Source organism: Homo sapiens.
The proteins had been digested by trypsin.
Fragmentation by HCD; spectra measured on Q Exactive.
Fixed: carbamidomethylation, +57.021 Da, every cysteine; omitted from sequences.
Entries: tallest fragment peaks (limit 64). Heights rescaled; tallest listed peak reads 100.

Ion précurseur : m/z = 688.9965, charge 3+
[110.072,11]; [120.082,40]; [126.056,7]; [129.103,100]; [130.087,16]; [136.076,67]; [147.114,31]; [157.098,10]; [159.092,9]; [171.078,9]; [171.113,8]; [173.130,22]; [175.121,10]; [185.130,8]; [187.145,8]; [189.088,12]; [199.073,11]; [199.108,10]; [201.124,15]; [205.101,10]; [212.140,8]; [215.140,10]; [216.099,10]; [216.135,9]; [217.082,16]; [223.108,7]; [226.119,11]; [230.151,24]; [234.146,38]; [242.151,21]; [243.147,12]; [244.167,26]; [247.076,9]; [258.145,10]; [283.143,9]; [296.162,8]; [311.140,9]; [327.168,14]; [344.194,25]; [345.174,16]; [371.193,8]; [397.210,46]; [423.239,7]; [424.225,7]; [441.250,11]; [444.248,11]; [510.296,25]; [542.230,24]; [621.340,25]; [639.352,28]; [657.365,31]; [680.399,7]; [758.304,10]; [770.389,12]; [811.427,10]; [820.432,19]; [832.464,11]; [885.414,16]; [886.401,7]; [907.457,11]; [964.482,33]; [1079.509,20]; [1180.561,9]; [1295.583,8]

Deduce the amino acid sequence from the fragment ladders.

The neutral mass of the precursor (m/z 688.9965, 3+) is 2063.968 Da.

y series, C-terminal end first, starting from the mass of water plus a proton (19.018):
y1 147.114: +128.096 = K
y2 234.146: +87.032 = S
y3 397.210: +163.064 = Y
y4 510.296: +113.086 = L/I
y5 657.365: +147.069 = F
y6 820.432: +163.067 = Y
y7 907.457: +87.025 = S
y8 964.482: +57.025 = G
y9 1079.509: +115.027 = D
y10 1180.561: +101.052 = T
y11 1295.583: +115.022 = D
Intact peptide (MH+) less the final y ion: 769.39 = unidentified residues

We read the b series from the N-terminus, starting from a proton (1.007):
b2 243.147: +242.140 = perhaps E + L/I, or K + N (order unknown)
b3 344.194: +101.047 = T
b4 441.250: +97.056 = P
b6 639.352: +198.102 = perhaps P + T (order unknown)
b7 770.389: +131.037 = M
b8 885.414: +115.025 = D

Partial sequence: <242.140>TP<198.102>MDTDGSYFLYSK. L stands for leucine or isoleucine, which have the same mass.

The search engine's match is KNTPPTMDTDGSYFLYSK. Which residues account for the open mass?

242.140: KN, 242.138 by calculation
198.102: PT, 198.100 by calculation
Its calculated mass is 2063.951 Da, and the precursor gives 2063.968.

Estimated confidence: 0.99
Fragment annotation: y1 +K (147.11), y2 +S (234.15), y3 +Y (397.21), y3++ (199.11), y4 +L (510.30), y5 +F (657.37), y6 +Y (820.43), y7 +S (907.46), y8 +G (964.48), y9 +D (1079.51), y10 +T (1180.56), y11 +D (1295.58), b2 +KN (243.15), b3 +T (344.19), b4 +P (441.25), b6 +PT (639.35), b7 +M (770.39), b8 +D (885.41), y1-H2O (129.10), y1-NH3 (130.09), y2-H2O (216.14), b2-NH3 (226.12), b3-NH3 (327.17), b4-H2O (423.24), b4-NH3 (424.23), b6-H2O (621.34), internal DT-CO (189.09), internal DT-H2O (199.07), internal NT (216.10), internal DT (217.08), internal MD (247.08), internal YF-CO (283.14), internal TPP (296.16), internal YF (311.14), internal PPTMD (542.23), Imm-F (120.08), Imm-Y (136.08)